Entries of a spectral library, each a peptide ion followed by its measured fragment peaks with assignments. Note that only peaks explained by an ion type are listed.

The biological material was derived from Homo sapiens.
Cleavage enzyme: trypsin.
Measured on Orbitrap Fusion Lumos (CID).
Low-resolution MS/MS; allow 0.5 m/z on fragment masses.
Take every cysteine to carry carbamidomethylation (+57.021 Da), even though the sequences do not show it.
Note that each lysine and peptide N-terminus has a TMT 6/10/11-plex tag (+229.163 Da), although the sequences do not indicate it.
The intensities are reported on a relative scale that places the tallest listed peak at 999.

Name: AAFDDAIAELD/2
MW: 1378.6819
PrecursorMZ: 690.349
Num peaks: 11
247.1 232 y2
376.2 120 y3
447.2 232 y4
560.3 88 y5
681.4 168 prec-H2O²⁺
820.3 156 b6
933.5 863 b7
934.3 56 b7 iso1
1004.5 314 b8
1133.5 999 b9
1134.5 67 b9 iso1
Confidence in the match: 0.99

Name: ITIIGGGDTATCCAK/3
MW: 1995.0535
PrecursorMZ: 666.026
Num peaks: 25
376.3 852 y1
384.2 222 y4²⁺
434.8 383 y5²⁺
447.3 504 y2
520.4 280 b9-H2O²⁺ or y7²⁺
529.3 514 a3 or b9²⁺
555.8 999 b10-H2O²⁺
557.3 122 b3
564.8 373 b10²⁺
606.5 426 b11-H2O²⁺ or y9²⁺
607.3 849 y3
615.4 825 b11²⁺
660.0 169 prec-H2O³⁺
670.4 202 b4
686.4 349 b12-H2O²⁺
767.3 479 y4
775.5 105 b13²⁺
784.4 112 b6
802.1 212 b14-H2O²⁺
810.9 421 b14²⁺
868.4 507 y5
956.5 289 b8
1057.6 195 b9
1128.6 270 b10
1229.7 118 b11
Confidence in the match: 0.99

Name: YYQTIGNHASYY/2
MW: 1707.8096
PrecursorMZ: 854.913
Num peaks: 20
556.3 47 b2
603.8 775 b8²⁺
639.3 999 b9²⁺
640.3 100 y5
682.9 931 b10²⁺
684.3 94 b3
764.4 401 b11²⁺
785.4 158 b4
811.3 170 y7
812.4 45 y7 iso1
846.1 434 prec-H2O²⁺
880.5 60 b5-H2O
898.5 291 b5
924.4 50 y8
955.5 126 b6
1025.4 47 y9
1051.6 51 b7-H2O
1069.6 348 b7
1206.6 134 b8
1316.6 51 y11
Confidence in the match: 0.99